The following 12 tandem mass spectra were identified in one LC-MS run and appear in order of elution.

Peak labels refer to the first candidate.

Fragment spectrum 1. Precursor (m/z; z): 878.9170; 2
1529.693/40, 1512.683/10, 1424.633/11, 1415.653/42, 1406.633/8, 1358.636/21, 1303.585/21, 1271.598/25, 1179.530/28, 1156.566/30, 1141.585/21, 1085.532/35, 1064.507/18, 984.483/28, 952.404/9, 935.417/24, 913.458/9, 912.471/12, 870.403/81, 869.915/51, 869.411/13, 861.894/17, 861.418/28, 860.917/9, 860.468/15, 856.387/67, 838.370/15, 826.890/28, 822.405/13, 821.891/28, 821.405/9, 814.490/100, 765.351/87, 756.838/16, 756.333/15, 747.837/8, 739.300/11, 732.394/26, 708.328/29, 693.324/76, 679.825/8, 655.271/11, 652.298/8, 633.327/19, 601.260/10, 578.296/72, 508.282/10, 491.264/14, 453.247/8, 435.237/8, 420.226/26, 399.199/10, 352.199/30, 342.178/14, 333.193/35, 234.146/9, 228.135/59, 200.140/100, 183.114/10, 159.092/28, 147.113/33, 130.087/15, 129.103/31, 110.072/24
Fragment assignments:
y1-H2O+: 129.103
y1-NH3+: 130.087
y1+: 147.113
a2+: 183.114
y2+: 234.146
y13++: 652.298
y7+: 739.300
y16-NH3++: 765.351
b9+: 822.405
y8+: 838.370
p-NH3++: 870.403
y9+: 935.417
y13+: 1303.585
y16-NH3+: 1529.693
Candidate: [Gln->pyro-Glu]-QVAATPEAAPVSDMGDSK
Certainty: very likely, 90%
Alternatives: none found
Probable co-eluting peptide: NLNGSDATKYNSASWK, 2+, precursor 878.42. Ions: b2+ 228.135, y2+ 333.193, b3+ 342.178, b4+ 399.199, y3+ 420.226, y4+ 491.264, y5+ 578.296, b6+ 601.260, b10+ 1064.507

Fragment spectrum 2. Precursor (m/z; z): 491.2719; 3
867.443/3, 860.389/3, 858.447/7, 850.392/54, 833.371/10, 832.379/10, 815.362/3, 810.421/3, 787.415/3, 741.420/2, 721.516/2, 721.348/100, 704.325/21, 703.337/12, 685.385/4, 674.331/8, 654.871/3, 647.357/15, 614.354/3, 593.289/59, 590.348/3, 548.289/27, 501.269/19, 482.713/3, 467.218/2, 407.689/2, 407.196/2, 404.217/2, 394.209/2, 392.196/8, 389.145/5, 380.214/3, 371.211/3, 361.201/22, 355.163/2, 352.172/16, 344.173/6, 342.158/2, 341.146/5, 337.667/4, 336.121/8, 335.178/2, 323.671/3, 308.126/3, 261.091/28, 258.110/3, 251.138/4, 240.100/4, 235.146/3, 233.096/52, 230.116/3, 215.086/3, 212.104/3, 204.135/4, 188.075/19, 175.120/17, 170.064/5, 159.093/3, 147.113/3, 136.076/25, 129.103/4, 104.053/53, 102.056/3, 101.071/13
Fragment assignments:
imm. Q: 101.071
imm. E: 102.056
y1-H2O+: 129.103
imm. Y: 136.076
y1+: 147.113
y5++: 251.138
b5++: 337.667
b6++: 394.209
y4+: 404.217
y5+: 501.269
y11++: 590.348
y6+: 614.354
y12++: 654.871
b5+: 674.331
y7+: 685.385
b6+: 787.415
b7+: 858.447
Candidate: YERPQIALPAGEK
Certainty: very likely, 90%
Alternatives: none found

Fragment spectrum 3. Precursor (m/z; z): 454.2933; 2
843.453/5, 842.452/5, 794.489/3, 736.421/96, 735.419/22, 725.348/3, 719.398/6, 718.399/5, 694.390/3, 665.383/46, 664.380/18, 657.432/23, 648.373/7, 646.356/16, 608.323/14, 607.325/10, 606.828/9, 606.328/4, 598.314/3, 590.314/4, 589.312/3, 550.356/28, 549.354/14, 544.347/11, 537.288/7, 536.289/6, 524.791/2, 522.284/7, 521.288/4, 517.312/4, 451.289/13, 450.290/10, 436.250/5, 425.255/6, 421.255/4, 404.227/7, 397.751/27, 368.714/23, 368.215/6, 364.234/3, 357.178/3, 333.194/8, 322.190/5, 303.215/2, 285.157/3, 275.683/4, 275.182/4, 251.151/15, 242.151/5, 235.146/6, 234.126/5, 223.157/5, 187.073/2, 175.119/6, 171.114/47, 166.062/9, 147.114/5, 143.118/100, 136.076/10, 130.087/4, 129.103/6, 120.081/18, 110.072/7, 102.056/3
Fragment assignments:
imm. H: 110.072
y1-H2O+: 129.103
y1-NH3+: 130.087
y1+: 147.114
a2+: 223.157
b2+: 251.151
b3+: 364.234
y7++: 397.751
b4+: 421.255
y5+: 544.347
b6+: 648.373
y6+: 657.432
y7+: 794.489
Candidate: IHLGINIK
Certainty: very likely, 90%
Alternatives: none found

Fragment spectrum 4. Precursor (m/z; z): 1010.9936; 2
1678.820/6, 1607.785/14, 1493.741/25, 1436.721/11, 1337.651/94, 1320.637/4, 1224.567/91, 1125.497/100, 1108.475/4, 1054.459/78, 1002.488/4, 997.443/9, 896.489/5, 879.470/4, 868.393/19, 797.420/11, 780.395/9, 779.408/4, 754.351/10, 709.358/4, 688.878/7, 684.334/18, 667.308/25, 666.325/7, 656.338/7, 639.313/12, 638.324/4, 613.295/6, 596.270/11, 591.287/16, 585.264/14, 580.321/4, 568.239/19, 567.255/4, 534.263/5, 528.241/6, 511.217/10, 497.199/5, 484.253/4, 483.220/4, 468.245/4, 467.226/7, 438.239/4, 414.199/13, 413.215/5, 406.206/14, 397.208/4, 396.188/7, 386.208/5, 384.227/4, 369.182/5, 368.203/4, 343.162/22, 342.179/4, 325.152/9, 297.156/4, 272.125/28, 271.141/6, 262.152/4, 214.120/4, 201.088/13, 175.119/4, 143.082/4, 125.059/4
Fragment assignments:
internal AA: 143.082
y1+: 175.119
b2+: 201.088
internal AAA: 214.120
y2+: 262.152
internal NGV: 271.141
b3+: 272.125
b4-H2O+: 325.152
internal ANGV: 342.179
b4+: 343.162
internal NGVI: 384.227
b5-H2O+: 396.188
y4+: 406.206
b5+: 414.199
b6-NH3+: 511.217
b6+: 528.241
y5+: 534.263
b7-H2O+: 567.255
b7-NH3+: 568.239
b7+: 585.264
y6+: 591.287
a8+: 656.338
b8-H2O+: 666.325
b8-NH3+: 667.308
b8+: 684.334
y7+: 754.351
b9-H2O+: 779.408
b9-NH3+: 780.395
b9+: 797.420
y8+: 868.393
b10+: 896.489
y9+: 997.443
p-NH3++: 1002.488
y10+: 1054.459
y11-NH3+: 1108.475
y11+: 1125.497
y12+: 1224.567
y13+: 1337.651
y14+: 1436.721
y15+: 1493.741
y16+: 1607.785
y17+: 1678.820
Candidate: AEAAANGVIVAGENYGQGSSR
Certainty: near certain, 99%
Alternatives: none found

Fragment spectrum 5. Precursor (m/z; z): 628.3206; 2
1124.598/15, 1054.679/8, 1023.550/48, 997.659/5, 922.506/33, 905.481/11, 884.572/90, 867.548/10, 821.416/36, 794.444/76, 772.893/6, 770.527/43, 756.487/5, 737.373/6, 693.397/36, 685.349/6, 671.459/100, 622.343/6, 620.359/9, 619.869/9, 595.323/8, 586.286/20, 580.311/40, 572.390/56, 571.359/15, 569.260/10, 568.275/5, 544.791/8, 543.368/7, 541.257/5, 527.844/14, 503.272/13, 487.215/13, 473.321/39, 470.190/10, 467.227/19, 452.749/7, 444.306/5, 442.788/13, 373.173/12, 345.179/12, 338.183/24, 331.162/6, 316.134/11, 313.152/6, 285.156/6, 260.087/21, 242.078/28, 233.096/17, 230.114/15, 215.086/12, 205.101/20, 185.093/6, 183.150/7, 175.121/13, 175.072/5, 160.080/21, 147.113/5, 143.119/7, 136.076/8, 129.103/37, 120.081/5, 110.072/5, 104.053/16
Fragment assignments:
imm. M: 104.053
imm. Y: 136.076
y1+: 175.121
a2+: 205.101
b2-H2O+: 215.086
b2+: 233.096
internal TTQ-H2O: 313.152
b3-H2O+: 316.134
internal TTQ: 331.162
y2+: 338.183
y7-H2O++: 452.749
y3+: 467.227
y8-H2O++: 503.272
y4+: 580.311
y5+: 693.397
y6+: 794.444
y7-NH3+: 905.481
y7+: 922.506
y8+: 1023.550
y9+: 1124.598
Candidate: MTTQTIIEYR
Certainty: very likely, 90%
Alternatives: none found
Probable co-eluting peptide: DSGLNVVVGLRK, 2+, precursor 628.87. Ions: y1+ 147.113, b3+ 260.087, b4+ 373.173, y4+ 473.321, b5+ 487.215, y5+ 572.390, b6+ 586.286, y6+ 671.459, y7+ 770.527, y8+ 884.572, y9+ 997.659, y10+ 1054.679

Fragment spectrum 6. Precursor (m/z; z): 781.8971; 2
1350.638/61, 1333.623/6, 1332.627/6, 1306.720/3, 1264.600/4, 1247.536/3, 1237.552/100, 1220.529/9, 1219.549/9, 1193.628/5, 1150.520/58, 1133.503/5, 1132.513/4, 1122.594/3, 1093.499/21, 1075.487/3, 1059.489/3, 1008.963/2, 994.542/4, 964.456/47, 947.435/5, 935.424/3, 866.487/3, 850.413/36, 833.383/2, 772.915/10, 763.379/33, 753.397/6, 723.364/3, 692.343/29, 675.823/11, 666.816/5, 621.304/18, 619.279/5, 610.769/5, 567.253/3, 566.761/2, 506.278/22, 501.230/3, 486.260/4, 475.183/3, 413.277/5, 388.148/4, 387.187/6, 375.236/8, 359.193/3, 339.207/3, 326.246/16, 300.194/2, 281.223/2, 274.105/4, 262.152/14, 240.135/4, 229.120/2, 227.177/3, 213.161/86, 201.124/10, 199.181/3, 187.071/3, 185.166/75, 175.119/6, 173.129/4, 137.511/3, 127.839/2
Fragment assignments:
internal LS-CO: 173.129
y1+: 175.119
a2+: 185.166
internal GE: 187.071
internal IL-CO: 199.181
internal LS: 201.124
b2+: 213.161
internal IL: 227.177
y2+: 262.152
internal SGE: 274.105
b3+: 326.246
y3+: 375.236
internal LSGE: 387.187
internal SGEN: 388.148
b4+: 413.277
y4+: 506.278
y11-H2O++: 566.761
y11-NH3++: 567.253
y12-NH3++: 610.769
y12++: 619.279
y5+: 621.304
y13-H2O++: 666.816
y13++: 675.823
y6+: 692.343
y14-H2O++: 723.364
y7+: 763.379
y8-NH3+: 833.383
y8+: 850.413
y9-NH3+: 947.435
y9+: 964.456
y10-H2O+: 1075.487
y10+: 1093.499
y11-H2O+: 1132.513
y11-NH3+: 1133.503
y11+: 1150.520
y12-H2O+: 1219.549
y12-NH3+: 1220.529
y12+: 1237.552
y13-H2O+: 1332.627
y13-H2O+ M+1: 1333.623
y13+: 1350.638
Candidate: VILSGENSAADMISR
Certainty: near certain, 99%
Alternatives: none found

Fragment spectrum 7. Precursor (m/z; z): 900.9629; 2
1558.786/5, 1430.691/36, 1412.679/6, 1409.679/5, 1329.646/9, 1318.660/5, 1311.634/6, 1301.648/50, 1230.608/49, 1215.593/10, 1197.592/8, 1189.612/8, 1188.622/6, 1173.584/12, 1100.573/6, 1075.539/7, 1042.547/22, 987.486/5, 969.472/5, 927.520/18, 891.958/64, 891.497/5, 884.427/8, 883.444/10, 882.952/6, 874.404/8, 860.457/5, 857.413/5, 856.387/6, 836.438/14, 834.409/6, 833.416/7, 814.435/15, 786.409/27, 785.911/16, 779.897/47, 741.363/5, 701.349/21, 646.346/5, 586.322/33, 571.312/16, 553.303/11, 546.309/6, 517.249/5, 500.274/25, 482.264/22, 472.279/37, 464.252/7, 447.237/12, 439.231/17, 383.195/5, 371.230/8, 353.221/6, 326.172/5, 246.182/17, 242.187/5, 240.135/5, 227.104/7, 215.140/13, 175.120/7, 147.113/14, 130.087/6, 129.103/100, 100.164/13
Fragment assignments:
y1-H2O+: 129.103
y1-NH3+: 130.087
y1+: 147.113
a2+: 215.140
internal PE: 227.104
internal LK: 242.187
y2+: 246.182
internal PEV: 326.172
b3-H2O+: 353.221
b3+: 371.230
y4+: 472.279
b4-H2O+: 482.264
b4+: 500.274
b5-H2O+: 553.303
b5+: 571.312
y5+: 586.322
y6+: 701.349
b7-H2O+: 741.363
y14++: 779.897
y7+: 814.435
y15++: 836.438
b8-H2O+: 856.387
b8+: 874.404
p-H2O++: 891.958
y8+: 927.520
b9-H2O+: 969.472
b9+: 987.486
y9+: 1042.547
b10+: 1100.573
y10+: 1173.584
b11-H2O+: 1197.592
b11+: 1215.593
y11+: 1230.608
y12+: 1301.648
b12-H2O+: 1311.634
b12+: 1329.646
b13-NH3+: 1409.679
y13-H2O+: 1412.679
y13+: 1430.691
y14+: 1558.786
Candidate: ELKEAGMDLIDNPEVK
Certainty: near certain, 99%
Alternatives: none found

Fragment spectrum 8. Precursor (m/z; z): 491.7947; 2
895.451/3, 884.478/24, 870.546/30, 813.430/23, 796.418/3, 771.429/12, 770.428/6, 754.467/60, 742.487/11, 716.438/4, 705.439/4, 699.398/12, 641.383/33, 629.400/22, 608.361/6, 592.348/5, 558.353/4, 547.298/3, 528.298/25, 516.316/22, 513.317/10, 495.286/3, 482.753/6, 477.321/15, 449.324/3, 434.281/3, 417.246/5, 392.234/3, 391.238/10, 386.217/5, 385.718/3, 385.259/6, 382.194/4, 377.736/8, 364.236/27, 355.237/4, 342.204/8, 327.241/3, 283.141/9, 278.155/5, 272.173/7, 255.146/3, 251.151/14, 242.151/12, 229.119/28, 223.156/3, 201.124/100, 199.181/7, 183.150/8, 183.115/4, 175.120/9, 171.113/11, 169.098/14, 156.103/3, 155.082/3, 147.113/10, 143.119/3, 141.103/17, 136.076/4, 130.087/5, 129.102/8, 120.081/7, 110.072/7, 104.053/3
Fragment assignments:
imm. M: 104.053
imm. H: 110.072
y1-H2O+: 129.102
y1-NH3+: 130.087
y1+: 147.113
a2+: 201.124
internal IH-CO: 223.156
b2+: 229.119
internal IH: 251.151
y2+: 278.155
b3+: 342.204
internal LIH: 364.236
y6++: 377.736
internal HLM: 382.194
y3+: 391.238
y7++: 434.281
internal ILIH: 477.321
y4+: 528.298
b5+: 592.348
y5+: 641.383
b6+: 705.439
y6+: 754.467
Candidate: DILIHLMK
Certainty: near certain, 99%
Alternatives: none found

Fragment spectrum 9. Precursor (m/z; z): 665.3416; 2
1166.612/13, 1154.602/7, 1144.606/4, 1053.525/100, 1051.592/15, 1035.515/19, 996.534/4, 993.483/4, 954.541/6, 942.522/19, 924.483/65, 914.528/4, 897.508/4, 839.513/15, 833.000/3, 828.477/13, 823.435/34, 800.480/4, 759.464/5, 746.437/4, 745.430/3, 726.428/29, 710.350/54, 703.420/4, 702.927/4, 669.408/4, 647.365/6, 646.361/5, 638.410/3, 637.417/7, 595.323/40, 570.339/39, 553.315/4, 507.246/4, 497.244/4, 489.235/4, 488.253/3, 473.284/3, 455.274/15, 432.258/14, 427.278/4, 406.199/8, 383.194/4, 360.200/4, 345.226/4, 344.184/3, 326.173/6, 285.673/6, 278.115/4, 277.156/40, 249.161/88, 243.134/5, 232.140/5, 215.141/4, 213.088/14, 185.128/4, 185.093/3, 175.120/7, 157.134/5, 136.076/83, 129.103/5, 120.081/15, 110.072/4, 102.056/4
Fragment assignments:
imm. E: 102.056
imm. Y: 136.076
y1+: 175.120
internal TL: 215.141
y2+: 232.140
internal LE: 243.134
a2+: 249.161
b2+: 277.156
internal LET-H2O: 326.173
internal LET: 344.184
y3+: 345.226
b3+: 406.199
y4+: 432.258
b4-H2O+: 489.235
b4+: 507.246
y5+: 595.323
y6+: 710.350
y7+: 823.435
y8+: 924.483
y9-H2O+: 1035.515
y9+: 1053.525
y10+: 1166.612
Candidate: YLETLDYSLGR
Certainty: near certain, 99%
Alternatives: none found
Probable co-eluting peptide: RQGIPLYNPDIGVPLGQR, 3+, precursor 665.04. Ions: y3+ 360.200, b4+ 455.274, y4+ 473.284, y5+ 570.339, y6+ 669.408, y7+ 726.428, b7+ 828.477, y8+ 839.513, b8+ 942.522, y9+ 954.541, y10+ 1051.592, b10+ 1154.602

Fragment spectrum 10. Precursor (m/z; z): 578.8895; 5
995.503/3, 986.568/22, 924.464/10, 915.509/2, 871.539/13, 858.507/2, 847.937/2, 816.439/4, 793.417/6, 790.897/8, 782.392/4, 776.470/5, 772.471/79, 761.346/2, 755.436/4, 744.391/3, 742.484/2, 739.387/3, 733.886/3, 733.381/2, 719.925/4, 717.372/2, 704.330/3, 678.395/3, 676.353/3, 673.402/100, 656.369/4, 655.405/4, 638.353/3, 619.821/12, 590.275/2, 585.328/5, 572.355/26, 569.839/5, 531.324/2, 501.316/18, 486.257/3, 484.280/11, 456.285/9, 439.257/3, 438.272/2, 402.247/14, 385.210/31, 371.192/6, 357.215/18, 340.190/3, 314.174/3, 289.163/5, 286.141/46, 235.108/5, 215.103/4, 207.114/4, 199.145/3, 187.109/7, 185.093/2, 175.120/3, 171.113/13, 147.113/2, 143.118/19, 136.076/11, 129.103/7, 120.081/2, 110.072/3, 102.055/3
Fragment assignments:
imm. E: 102.055
imm. H: 110.072
imm. F: 120.081
y1-H2O+: 129.103
imm. Y: 136.076
y1+: 147.113
b10-H2O++: 590.275
y11++: 619.821
b6-NH3+: 704.330
y6+: 717.372
y13++: 733.381
y13++ M+1: 733.886
b13-H2O++: 761.346
y14++: 790.897
y7+: 816.439
y8+: 915.509
Candidate: QTTDFKPSEYLDNIGEHVVGHNYVK
Certainty: very likely, 90%
Alternatives: none found
Probable co-eluting peptide: GLDVVTAVINR, 2+, precursor 578.84. Ions: b2+ 171.113, y1+ 175.120, b3+ 286.141, y2+ 289.163, b4+ 385.210, y3+ 402.247, b5+ 484.280, y4+ 501.316, y5+ 572.355, b6+ 585.328, y6+ 673.402, b8+ 755.436, y7+ 772.471, y8+ 871.539, y9+ 986.568

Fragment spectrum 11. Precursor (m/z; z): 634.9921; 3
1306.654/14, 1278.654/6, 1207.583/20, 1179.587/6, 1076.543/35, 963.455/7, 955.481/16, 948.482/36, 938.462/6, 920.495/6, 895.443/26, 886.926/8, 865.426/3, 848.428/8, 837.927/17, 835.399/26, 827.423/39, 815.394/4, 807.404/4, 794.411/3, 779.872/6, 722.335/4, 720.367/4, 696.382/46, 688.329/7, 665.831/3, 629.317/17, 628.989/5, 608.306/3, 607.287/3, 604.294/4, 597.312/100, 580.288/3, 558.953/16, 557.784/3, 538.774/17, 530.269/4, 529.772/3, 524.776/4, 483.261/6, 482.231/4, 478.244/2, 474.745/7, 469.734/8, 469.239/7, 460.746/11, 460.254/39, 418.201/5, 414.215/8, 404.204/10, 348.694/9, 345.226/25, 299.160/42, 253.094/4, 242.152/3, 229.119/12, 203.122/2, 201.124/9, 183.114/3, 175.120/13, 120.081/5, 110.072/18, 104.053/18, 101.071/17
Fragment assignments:
imm. Q: 101.071
imm. M: 104.053
imm. H: 110.072
imm. F: 120.081
y1+: 175.120
a2+: 201.124
b2+: 229.119
internal LQ: 242.152
internal HD: 253.094
y5++: 299.160
y3+: 345.226
y6++: 348.694
y7++: 414.215
b7++: 418.201
y4+: 460.254
y8-H2O++: 469.239
y8-NH3++: 469.734
b8++: 474.745
y8++: 478.244
b9-H2O++: 529.772
b9++: 538.774
y14+++: 558.953
y5-NH3+: 580.288
y5+: 597.312
b10++: 604.294
p-H2O+++: 628.989
p-NH3+++: 629.317
y11++: 665.831
b6+: 688.329
y6+: 696.382
b13++: 779.872
y13++: 794.411
a7+: 807.404
b14++: 815.394
y7+: 827.423
b7+: 835.399
y14++: 837.927
y15-NH3++: 886.926
y15++: 895.443
y8-NH3+: 938.462
b8+: 948.482
y8+: 955.481
b9+: 1076.543
a10+: 1179.587
b10+: 1207.583
a11+: 1278.654
b11+: 1306.654
Candidate: LDSTRDFLQMVHDAVR
Certainty: near certain, 99%
Alternatives: none found

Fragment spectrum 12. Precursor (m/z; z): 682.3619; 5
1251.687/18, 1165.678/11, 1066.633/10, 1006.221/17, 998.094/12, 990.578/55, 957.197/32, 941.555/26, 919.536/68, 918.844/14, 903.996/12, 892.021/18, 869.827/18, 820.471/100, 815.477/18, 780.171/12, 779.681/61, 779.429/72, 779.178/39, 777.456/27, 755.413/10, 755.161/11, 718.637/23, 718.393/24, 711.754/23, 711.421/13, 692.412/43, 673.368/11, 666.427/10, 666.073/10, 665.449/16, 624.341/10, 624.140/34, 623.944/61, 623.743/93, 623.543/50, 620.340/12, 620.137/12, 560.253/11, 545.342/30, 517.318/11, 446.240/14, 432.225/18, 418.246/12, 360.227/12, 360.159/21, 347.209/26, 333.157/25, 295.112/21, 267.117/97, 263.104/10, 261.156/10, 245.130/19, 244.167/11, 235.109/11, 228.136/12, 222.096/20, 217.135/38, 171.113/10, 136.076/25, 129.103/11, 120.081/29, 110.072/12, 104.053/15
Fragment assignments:
imm. M: 104.053
imm. H: 110.072
imm. F: 120.081
y1-H2O+: 129.103
imm. Y: 136.076
y2+: 244.167
a2+: 267.117
b2+: 295.112
internal PFD: 360.159
y26^5: 623.543
y26^5 M+1: 623.743
y26^5 M+2: 623.944
y26^5 M+3: 624.140
y18+++: 711.421
y18+++ M+1: 711.754
y20+++: 777.456
y21+++: 815.477
y22+++: 869.827
y15++: 892.021
y23+++: 918.844
y16++: 941.555
y24+++: 957.197
y17++: 998.094
y25+++: 1006.221
y9+: 1066.633
y20++: 1165.678
Candidate: MYPFDFYNPTHIVFGKDRLPEIDRLVPK
Certainty: very likely, 90%
Alternatives: none found
Probable co-eluting peptide: IGGFAVQFGLLSR, 2+, precursor 682.89. Ions: b2+ 171.113, b3+ 228.136, b5+ 446.240, y5+ 545.342, b7+ 673.368, y6+ 692.412, y7+ 820.471, y9+ 990.578, y12+ 1251.687

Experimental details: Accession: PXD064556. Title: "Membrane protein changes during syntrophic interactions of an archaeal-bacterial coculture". Organisms in this study: Nitratidesulfovibrio vulgaris str. Hildenborough and Methanococcus maripaludis S2. Stationary-phase cells pelleted, washed, sonicated in Tris; 100 µg protein reduced, alkylated and trypsin-digested by protein aggregation capture; peptides analysed by EASY nanoLC1000 with Orbitrap Exploris 480 MS/MS, label-free. Experimental condition: material: whole cells; medium: CCMA medium, anaerobic, 37 °C; time: stationary phase. Proteolysis was carried out with trypsin. The fragmentation method was HCD, and the measurements were made on Orbitrap Exploris 480.